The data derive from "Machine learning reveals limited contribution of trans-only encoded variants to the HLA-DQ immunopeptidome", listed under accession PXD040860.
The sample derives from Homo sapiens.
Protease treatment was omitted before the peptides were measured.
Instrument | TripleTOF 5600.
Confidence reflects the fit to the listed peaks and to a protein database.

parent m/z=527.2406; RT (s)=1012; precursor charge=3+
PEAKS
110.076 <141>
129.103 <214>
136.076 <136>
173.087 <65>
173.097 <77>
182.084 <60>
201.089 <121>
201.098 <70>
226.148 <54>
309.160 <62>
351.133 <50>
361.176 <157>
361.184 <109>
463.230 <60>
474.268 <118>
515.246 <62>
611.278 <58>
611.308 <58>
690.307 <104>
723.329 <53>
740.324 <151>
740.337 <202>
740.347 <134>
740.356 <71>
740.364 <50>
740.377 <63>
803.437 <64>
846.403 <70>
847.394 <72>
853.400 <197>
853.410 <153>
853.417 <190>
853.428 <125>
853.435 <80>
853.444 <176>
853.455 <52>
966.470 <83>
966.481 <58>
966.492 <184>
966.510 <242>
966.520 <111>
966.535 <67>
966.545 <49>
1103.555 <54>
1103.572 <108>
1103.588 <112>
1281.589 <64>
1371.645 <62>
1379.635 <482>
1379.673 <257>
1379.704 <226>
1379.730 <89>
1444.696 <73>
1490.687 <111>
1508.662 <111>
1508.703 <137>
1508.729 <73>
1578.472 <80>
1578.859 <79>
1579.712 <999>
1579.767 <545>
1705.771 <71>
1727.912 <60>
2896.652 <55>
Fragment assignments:
ion	m/z
y1	182.084
y5	740.337
y6	853.417
y7	966.510
y8	1103.555
y10	1379.635
y11	1508.703
b2	201.089
y11-CH4SO	1444.696
y11-H2O	1490.687
immonium Y	136.076
First choice: AEM(ox)EHLLERSWY
How sure: very strong
Next best: nothing close
Molecular formula: C70H102N18O22S | Monoisotopic mass: 1578.7137 Da | Precursor mass error: -8.7 ppm | Cleavages seen: 7 of 11 | Observed mass: 1578.700 Da